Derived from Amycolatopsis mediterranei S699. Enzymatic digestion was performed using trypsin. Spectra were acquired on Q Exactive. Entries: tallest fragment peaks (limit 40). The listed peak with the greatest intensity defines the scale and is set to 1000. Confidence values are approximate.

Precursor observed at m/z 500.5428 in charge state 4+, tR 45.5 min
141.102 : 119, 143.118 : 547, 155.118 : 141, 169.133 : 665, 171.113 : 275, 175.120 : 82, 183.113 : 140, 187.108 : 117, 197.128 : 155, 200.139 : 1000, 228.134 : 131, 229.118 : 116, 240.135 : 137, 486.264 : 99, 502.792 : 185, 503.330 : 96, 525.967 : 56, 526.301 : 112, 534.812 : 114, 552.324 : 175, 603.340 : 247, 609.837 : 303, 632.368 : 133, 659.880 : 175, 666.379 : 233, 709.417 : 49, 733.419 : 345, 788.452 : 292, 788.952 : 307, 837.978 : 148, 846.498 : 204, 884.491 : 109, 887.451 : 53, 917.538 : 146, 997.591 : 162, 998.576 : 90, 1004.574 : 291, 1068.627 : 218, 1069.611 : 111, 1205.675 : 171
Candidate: NIPVGTVIHAIELRPGGGAK
P(correct): 0.99
PTMs: none
Molecular formula: C89H151N27O25
Theoretical neutral mass: 1998.1374 Da
Error: +2.3 ppm
Bond coverage: 10 of 19
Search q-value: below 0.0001
Measured neutral mass: 1998.142 Da
Order not shown by the fragments: N1-I2, G5-T6, E12-R14, P15-K20
Peak labels:
y6 486.26
y9 884.49
y10 997.59
y11 1068.63
y11^2+ 534.81
y12 1205.68
y12^2+ 603.34
y13^2+ 659.88
y14^2+ 709.42
y16^2+ 788.45
y16^3+ 525.97
y17^2+ 837.98
b2 228.13
y11-NH3^2+ 526.30
a2 200.14
y16^2+ iso1 788.95
Looks chimeric with: AVIDVSALTESIKR [z=3] - b2 171.11, y1 175.12, y4 503.33, y5 632.37, y6 733.42, y7 846.50, y8 917.54, y9 1004.57